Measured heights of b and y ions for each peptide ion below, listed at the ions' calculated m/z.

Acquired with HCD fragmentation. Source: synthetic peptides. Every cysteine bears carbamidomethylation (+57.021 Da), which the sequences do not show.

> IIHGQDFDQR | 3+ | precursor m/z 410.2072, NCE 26
(152.092 4) y_2²⁺
(175.119 77) y_1
(182.621 9) b_3²⁺
(209.606 18) y_3²⁺
(211.132 3) b_4²⁺
(227.175 13) b_2
(275.161 17) b_5²⁺
(283.140 42) y_4²⁺
(303.178 999) y_2
(332.674 140) b_6²⁺
(340.654 3) y_5²⁺
(364.234 103) b_3
(406.208 4) b_7²⁺
(418.204 576) y_3
(421.256 27) b_4
(463.722 5) b_8²⁺
(501.723 196) y_8²⁺
(549.314 53) b_5
(558.265 145) y_9²⁺
(565.273 170) y_4
(664.341 330) b_6
(680.300 94) y_5
(808.358 14) y_6
(811.410 15) b_7
(865.380 132) y_7
(926.437 3) b_8

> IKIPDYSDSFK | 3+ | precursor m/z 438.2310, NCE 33
(147.113 389) y_1
(242.186 550) b_2
(284.179 111) b_5²⁺
(292.140 33) y_5²⁺
(294.181 318) y_2
(355.270 476) b_3
(365.710 8) b_6²⁺
(373.671 20) y_6²⁺
(381.213 573) y_3
(409.226 9) b_7²⁺
(452.323 16) b_4
(479.711 303) y_8²⁺
(496.240 513) y_4
(567.350 201) b_5
(583.272 999) y_5
(600.301 38) y_10²⁺
(730.413 38) b_6
(746.336 358) y_6
(861.362 165) y_7
(958.415 509) y_8
(1071.499 26) y_9

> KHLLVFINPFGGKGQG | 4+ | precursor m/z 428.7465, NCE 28
(190.126 11) b_3²⁺
(246.668 11) b_4²⁺
(252.132 14) y_6²⁺
(261.119 20) y_3
(266.161 30) b_2
(296.202 69) b_5²⁺
(369.737 126) b_6²⁺
(374.193 238) y_8²⁺
(379.245 66) b_3
(389.214 45) y_4
(426.279 168) b_7²⁺
(446.236 81) y_5
(483.300 595) b_8²⁺
(492.329 51) b_4
(503.257 999) y_6
(531.827 71) b_9²⁺
(591.398 76) b_5
(650.326 122) y_7
(738.466 156) b_6
(747.378 59) y_8
(851.550 84) b_7
(965.593 83) b_8

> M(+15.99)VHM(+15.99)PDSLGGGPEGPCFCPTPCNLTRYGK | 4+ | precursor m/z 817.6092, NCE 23
(147.113 29) y_1
(372.146 48) b_6²⁺
(384.170 39) b_3
(415.662 123) b_7²⁺
(472.204 56) b_8²⁺
(500.715 112) b_9²⁺
(529.226 132) b_10²⁺
(531.205 141) b_4
(554.782 193) y_9²⁺
(557.736 142) b_11²⁺
(606.263 52) b_12²⁺
(624.285 187) y_15³⁺
(643.292 200) y_16³⁺
(653.832 90) y_11²⁺
(670.784 90) b_13²⁺
(699.295 116) b_14²⁺
(718.657 786) y_18³⁺
(733.848 139) y_12²⁺
(737.664 298) y_19³⁺
(743.285 72) b_6
(807.382 112) y_13²⁺
(813.373 273) y_22³⁺
(830.317 245) b_7
(887.397 53) y_14²⁺
(935.923 999) y_15²⁺
(943.401 196) b_8
(964.434 780) y_16²⁺
(1000.423 152) b_9
(1028.956 120) y_17²⁺
(1029.912 120) b_19²⁺
(1057.444 152) b_10
(1077.482 358) y_18²⁺
(1105.993 78) y_19²⁺
(1108.557 174) y_9
(1114.466 454) b_11
(1163.014 345) y_21²⁺
(1306.657 92) y_11
(1397.582 47) b_14